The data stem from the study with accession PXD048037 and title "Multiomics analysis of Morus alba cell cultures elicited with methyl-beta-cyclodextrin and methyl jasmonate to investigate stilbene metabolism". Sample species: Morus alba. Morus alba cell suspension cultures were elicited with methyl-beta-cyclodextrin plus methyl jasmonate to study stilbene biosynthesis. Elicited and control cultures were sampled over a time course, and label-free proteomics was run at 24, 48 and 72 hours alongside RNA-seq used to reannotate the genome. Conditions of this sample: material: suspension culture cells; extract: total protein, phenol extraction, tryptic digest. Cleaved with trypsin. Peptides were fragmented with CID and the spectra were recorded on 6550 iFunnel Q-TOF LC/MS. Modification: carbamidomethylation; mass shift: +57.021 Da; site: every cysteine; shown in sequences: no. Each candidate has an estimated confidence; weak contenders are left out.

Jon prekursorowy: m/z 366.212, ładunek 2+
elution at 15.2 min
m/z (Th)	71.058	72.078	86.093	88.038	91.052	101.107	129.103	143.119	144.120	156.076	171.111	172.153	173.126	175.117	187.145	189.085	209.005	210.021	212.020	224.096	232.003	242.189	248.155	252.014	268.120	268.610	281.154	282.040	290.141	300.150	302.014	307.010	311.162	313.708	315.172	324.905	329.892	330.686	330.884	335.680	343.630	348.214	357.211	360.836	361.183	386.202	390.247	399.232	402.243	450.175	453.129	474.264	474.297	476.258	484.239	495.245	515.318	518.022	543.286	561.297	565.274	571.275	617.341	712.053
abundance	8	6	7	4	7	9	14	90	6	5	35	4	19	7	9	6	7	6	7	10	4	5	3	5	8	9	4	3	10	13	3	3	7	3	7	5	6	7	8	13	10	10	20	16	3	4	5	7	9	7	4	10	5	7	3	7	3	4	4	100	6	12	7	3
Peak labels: y1 +R = 175.117 | y2 +D = 290.141 | y4 +AL = 474.264 | y5 +S = 561.297 | y5^2 = 281.154 | y6^2 +V = 330.686 | b2 +AV = 171.111 | y3-NH3 = 386.202 | y5-H2O = 543.286 | a2 = 143.119 | imm(V) = 72.078 | imm(L/I) = 86.093 | imm(D) = 88.038 | a2 iso1 = 144.120
What it could be:
1) AVSALDR (tentative)
Measured neutral mass: 730.409 Da